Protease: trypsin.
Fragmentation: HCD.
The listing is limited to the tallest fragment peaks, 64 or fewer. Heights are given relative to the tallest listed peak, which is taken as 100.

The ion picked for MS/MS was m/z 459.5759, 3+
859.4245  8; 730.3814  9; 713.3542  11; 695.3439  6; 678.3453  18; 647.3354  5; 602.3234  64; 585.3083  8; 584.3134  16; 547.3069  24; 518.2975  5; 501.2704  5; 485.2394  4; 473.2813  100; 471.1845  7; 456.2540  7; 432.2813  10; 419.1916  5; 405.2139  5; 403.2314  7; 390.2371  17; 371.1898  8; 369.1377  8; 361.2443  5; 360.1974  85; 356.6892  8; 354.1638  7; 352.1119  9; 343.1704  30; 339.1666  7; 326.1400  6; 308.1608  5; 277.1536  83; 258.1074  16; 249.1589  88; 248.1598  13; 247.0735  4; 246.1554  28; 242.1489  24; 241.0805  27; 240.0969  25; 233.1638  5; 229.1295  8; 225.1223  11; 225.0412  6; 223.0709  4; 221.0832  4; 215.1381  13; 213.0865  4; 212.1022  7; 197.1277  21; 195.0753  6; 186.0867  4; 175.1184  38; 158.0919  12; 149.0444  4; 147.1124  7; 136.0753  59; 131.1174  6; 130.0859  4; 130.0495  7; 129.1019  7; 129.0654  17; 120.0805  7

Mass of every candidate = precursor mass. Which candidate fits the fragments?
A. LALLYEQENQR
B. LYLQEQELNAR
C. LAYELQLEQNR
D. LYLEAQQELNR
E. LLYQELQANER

LYLQEQELNAR, candidate B.

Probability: 99%
Identified fragments: y1 175.1184; y2 246.1554; y3 360.1974; y4 473.2813; y5 602.3234; y6 730.3814; y7 859.4245; b2 277.1536; b3 390.2371; b4 518.2975; b5 647.3354; y1-NH3 158.0919; y2-NH3 229.1295; y3-NH3 343.1704; y4-NH3 456.2540; y5-H2O 584.3134; y6-NH3 713.3542; y6-H2O^2 356.6892; y8-H2O^2 485.2394; b4-NH3 501.2704; a2 249.1589; int NA 186.0867; int QE-H2O 240.0969; int LQ 242.1489; int QE 258.1074; int LQE 371.1898; int YLQ 405.2139; imm(Y) 136.0753